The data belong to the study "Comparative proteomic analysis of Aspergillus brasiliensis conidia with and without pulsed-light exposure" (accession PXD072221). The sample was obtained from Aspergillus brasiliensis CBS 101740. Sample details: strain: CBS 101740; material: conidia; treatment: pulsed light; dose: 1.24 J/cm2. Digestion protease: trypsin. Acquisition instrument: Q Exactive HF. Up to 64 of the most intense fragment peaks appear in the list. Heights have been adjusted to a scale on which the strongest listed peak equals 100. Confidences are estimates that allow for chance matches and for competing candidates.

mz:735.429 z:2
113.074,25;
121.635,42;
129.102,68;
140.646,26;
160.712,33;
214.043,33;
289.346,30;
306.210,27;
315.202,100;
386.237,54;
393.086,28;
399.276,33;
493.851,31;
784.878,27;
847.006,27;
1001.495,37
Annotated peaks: 315.202 y3, 386.237 y4, 1001.495 y10, 129.102 y1-H2O
Possible peptides:
1. KVIKDC(cam)GGLIAPAK (prob. 0.60)
2. anything else (prob. 0.40)